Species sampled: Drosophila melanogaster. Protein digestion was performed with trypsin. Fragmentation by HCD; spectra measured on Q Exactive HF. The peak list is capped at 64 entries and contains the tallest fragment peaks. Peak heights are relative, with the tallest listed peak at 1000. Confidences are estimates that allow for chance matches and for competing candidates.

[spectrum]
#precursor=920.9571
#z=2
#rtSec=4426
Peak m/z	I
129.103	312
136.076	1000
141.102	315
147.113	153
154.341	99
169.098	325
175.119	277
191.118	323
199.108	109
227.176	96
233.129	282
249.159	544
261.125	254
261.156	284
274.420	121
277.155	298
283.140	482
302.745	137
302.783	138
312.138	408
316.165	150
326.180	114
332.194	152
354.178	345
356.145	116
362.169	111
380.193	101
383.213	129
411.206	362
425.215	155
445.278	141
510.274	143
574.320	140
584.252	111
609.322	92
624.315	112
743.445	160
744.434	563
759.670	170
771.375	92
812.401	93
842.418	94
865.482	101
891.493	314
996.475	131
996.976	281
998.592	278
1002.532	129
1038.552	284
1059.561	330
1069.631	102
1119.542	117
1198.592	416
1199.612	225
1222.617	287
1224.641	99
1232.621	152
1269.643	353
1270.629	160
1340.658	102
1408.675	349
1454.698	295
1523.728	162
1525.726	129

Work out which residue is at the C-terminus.
Lysine, K.

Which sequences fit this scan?
AFPANAAC[Carbamidomethyl]FFGIELANK - firm

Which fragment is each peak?
m/z 129.103: y1-H2O
m/z 147.113: y1
m/z 191.118: a2
m/z 261.156: y2
m/z 283.140: int PAN
m/z 316.165: b3
m/z 332.194: y3
m/z 354.178: int PANA
m/z 425.215: int PANAA
m/z 445.278: y4
m/z 574.320: y5
m/z 744.434: y7
m/z 891.493: y8
m/z 1038.552: y9
m/z 1198.592: y10
m/z 1269.643: y11
m/z 1340.658: y12
m/z 1454.698: y13
m/z 1525.726: y14

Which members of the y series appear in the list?
y1, y2, y3, y4, y5, y7, y8, y9, y10, y11, y12, y13 and y14.

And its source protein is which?
Congested-like trachea protein (colt, Q9VQG4), residues 281 to 297.

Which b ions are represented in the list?
b3.